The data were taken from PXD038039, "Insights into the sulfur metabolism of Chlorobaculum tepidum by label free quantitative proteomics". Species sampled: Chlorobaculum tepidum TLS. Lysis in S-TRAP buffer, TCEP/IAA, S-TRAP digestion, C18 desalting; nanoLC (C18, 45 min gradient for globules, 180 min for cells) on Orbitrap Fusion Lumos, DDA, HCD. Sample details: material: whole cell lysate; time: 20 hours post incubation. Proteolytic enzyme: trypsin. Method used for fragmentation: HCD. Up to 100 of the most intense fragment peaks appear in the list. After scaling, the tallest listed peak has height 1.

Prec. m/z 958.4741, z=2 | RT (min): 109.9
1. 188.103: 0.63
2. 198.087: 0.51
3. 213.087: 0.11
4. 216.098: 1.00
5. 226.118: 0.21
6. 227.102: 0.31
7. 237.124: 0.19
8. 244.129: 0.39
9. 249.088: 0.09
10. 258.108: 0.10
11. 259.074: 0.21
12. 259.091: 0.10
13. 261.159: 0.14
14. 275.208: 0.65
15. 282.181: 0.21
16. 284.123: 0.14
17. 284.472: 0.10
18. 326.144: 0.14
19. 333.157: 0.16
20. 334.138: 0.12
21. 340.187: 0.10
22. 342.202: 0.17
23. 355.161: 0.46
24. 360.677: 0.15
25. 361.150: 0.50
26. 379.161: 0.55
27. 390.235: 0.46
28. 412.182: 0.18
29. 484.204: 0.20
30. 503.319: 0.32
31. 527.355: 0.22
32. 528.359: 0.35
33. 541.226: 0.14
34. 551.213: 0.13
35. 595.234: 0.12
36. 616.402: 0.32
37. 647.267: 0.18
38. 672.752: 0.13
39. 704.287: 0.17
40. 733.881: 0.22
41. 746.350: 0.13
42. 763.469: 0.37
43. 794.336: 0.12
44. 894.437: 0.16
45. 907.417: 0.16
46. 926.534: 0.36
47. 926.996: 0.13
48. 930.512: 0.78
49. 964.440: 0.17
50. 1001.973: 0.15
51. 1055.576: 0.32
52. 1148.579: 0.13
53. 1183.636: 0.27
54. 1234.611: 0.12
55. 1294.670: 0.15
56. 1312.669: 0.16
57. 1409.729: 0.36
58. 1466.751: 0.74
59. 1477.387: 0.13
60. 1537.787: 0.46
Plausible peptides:
* NTYAGPEQEYFLIDKK, 0.99
Modifications: none | Theoretical neutral mass: 1914.9363 Da | Share of listed intensity explained: 69% | Backbone bonds with an ion: 13 of 15 | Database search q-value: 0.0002 | Protein match: Glutamine synthetase (glnA, Q8KCK4) | Location: 196-211 | Neutral mass: 1914.934 Da | Termini: one end was not made by the enzyme | Order not shown by the fragments: N1-T2
Peak annotations: {"y2+": 275.208, "y3+": 390.235, "y4+": 503.319, "y5+": 616.402, "y6+": 763.469, "y7+": 926.534, "y8+": 1055.576, "y9+": 1183.636, "y10+": 1312.669, "y11+": 1409.729, "y12+": 1466.751, "y12++": 733.881, "y13+": 1537.787, "b2+": 216.098, "b3+": 379.161, "y10-H2O+": 1294.670, "b2-H2O+": 198.087, "b3-H2O+": 361.150, "a2+": 188.103, "internal AGP": 226.118, "internal PE": 227.102, "internal DK": 244.129, "internal EQ": 258.108, "internal FL": 261.159, "internal GPE": 284.123, "internal LID": 342.202, "internal PEQ": 355.161, "internal GPEQ": 412.182, "internal PEQE": 484.204, "internal PEQEY": 647.267, "internal PEQEYF": 794.336}